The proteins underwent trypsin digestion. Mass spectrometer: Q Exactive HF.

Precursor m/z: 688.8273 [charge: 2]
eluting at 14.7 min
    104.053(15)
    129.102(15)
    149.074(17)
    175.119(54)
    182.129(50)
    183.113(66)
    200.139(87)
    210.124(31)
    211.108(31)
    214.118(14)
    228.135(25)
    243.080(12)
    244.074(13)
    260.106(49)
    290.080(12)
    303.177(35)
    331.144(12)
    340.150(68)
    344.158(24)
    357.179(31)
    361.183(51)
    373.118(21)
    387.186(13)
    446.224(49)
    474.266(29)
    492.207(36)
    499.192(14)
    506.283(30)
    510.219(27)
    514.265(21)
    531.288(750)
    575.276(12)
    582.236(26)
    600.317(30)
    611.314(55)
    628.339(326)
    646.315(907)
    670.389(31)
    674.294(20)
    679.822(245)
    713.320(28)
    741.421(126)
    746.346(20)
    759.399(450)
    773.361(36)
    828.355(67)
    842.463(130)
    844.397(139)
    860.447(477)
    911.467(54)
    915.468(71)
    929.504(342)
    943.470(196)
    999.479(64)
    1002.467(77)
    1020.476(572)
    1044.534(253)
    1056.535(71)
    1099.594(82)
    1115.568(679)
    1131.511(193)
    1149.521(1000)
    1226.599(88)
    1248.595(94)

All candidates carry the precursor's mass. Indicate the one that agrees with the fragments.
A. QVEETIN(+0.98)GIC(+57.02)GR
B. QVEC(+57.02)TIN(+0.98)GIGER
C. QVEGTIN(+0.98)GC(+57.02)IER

QVEC(+57.02)TIN(+0.98)GIGER, option B. Matched b and y ions: 7 for A, 12 for B and 7 for C.

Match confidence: confident
Labelled peaks: 175.119 y1; 200.139 a2; 210.124 b2-H2O; 211.108 b2-NH3; 228.135 b2; 290.080 EC(+57.02) internal; 340.150 b3-NH3; 344.158 y3-NH3; 357.179 b3; 361.183 y3; 387.186 TIN(+0.98)G internal; 474.266 y4; 499.192 b4-H2O; 514.265 y5-NH3; 531.288 y5; 646.315 y6; 679.822 precursor-H2O++; 759.399 y7; 828.355 b7-H2O; 860.447 y8; 1002.467 y9-H2O; 1020.476 y9; 1131.511 y10-H2O; 1149.521 y10; 1248.595 y11